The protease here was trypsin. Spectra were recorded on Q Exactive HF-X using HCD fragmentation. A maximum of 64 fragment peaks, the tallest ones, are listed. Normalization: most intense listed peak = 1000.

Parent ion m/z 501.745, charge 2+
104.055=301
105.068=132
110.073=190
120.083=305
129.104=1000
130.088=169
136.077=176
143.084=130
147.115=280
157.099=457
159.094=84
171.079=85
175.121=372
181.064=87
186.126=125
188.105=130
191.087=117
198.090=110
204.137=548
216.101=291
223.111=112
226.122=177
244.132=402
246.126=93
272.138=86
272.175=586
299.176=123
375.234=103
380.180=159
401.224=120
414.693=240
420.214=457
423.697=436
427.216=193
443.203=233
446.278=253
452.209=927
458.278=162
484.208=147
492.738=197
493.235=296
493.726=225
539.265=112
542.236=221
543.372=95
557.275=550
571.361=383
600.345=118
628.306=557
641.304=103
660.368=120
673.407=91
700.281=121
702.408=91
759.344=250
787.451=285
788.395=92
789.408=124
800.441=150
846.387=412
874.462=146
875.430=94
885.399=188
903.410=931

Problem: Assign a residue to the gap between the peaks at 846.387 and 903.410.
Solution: The peaks are 57.023 apart, matching glycine (G) with residue mass 57.021.

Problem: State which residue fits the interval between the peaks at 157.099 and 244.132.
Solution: The match is serine (S): gap 87.033, residue mass 87.032.

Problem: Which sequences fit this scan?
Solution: VGSMAHSEGK
Confidence: 0.99
Lower-ranked matches: -

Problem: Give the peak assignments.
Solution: 104.055: imm. M | 110.073: imm. H | 129.104: a2 | 130.088: y1-NH3 | 147.115: y1 | 157.099: b2 | 186.126: y2-H2O | 204.137: y2 | 226.122: b3-H2O | 244.132: b3 | 380.180: y7^2+ | 414.693: y8-H2O^2+ | 420.214: y4 | 423.697: y8^2+ | 443.203: y9-H2O^2+ | 452.209: y9^2+ | 492.738: p-H2O^2+ | 493.235: p-NH3^2+ | 539.265: y5-H2O | 557.275: y5 | 846.387: y8 | 885.399: y9-H2O | 903.410: y9

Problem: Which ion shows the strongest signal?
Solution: Peak at m/z 129.104, assigned a2: the first 2 residues (VG), charge 1+, minus CO.